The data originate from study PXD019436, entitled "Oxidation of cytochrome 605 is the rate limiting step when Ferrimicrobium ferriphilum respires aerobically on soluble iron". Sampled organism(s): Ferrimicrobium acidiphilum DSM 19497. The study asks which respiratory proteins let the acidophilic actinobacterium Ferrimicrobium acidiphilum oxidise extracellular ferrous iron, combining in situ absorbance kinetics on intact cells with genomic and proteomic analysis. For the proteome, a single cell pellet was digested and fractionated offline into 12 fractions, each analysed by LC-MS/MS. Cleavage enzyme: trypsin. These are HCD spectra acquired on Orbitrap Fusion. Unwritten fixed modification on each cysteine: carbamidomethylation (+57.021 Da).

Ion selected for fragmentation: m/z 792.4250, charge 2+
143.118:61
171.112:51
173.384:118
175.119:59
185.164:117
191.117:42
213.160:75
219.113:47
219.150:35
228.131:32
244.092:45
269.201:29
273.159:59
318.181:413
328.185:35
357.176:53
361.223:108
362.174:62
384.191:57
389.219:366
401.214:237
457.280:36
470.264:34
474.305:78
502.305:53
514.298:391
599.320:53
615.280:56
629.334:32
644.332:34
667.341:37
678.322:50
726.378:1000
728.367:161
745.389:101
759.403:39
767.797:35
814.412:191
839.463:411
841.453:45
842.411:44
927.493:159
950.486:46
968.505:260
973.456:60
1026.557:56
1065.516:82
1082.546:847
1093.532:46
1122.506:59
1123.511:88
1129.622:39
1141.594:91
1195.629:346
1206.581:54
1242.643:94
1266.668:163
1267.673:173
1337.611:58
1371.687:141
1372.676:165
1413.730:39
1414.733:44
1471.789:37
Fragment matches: 143.12 -> a_2, 171.11 -> b_2, 175.12 -> y_1, 191.12 -> internal-FA-CO, 219.11 -> internal-FA, 244.09 -> internal-NE, 318.18 -> b_3, 357.18 -> internal-INE, 361.22 -> a_4, 384.19 -> y_3-NH3, 389.22 -> b_4, 401.21 -> y_3, 470.26 -> internal-INEL, 474.31 -> a_5, 502.31 -> b_5, 514.30 -> y_4, 599.32 -> b_6-NH3, 726.38 -> y_6, 728.37 -> b_7-NH3, 745.39 -> b_7, 839.46 -> y_7, 841.45 -> b_8-NH3, 950.49 -> y_8-H2O, 968.51 -> y_8, 1065.52 -> y_9-NH3, 1082.55 -> y_9, 1195.63 -> y_10, 1266.67 -> y_11, 1267.67 -> y_11 M+1, 1413.73 -> y_12, 1414.73 -> y_12 M+1
Candidate sequences:
  GIFAINELPDLPER: 99%
Modifications: none
Calculated monoisotopic mass: 1582.8355 Da
Precursor error: -0.0 ppm
Bond coverage: 10 of 13
Neutral mass: 1582.835 Da
Another precursor seems to contribute: LVETDVIFVTEYR, 2+, precursor 792.42. Ions: 213.16 -> b_2, 667.34 -> y_5, 814.41 -> y_6, 927.49 -> y_7, 1026.56 -> y_8, 1141.59 -> y_9, 1242.64 -> y_10, 1371.69 -> y_11